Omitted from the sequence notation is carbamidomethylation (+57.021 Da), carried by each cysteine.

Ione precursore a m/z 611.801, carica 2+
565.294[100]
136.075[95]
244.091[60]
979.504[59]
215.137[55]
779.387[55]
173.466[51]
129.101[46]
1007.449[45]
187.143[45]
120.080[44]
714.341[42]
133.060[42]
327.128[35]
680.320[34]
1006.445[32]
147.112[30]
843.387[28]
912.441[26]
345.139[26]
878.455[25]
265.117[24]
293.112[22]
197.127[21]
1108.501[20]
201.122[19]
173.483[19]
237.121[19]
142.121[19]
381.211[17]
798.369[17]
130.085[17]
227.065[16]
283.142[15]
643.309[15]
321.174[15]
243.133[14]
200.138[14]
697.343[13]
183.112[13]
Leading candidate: DQTVVDPFSSK, 0.99
Modifications: none; Matched intensity: 43%; Bond coverage: 7 of 10; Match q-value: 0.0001; Observed mass: 1221.587 Da; Order not shown by the fragments: D1-Q2, P7-F8
Ion assignments: 120.080 F immonium; 129.101 y1-H2O; 130.085 y1-NH3; 147.112 y1; 227.065 b2-NH3; 244.091 b2; 321.174 y3; 327.128 b3-H2O; 345.139 b3; 565.294 y5; 680.320 y6; 779.387 y7; 878.455 y8; 979.504 y9
Another precursor seems to contribute: LTYEAFDYAK, charge 2, m/z 610.80; its peaks: 215.137 b2; 381.211 y3; 714.341 y6; 843.387 y7; 1006.445 y8

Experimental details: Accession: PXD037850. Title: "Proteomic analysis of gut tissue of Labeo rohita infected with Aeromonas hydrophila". Species sampled: Labeo rohita. Sample conditions: material: intestine tissue; treatment: vehicle (PBS injection); time: 48 hours post infection. enzyme=trypsin. These are HCD spectra acquired on Orbitrap Fusion.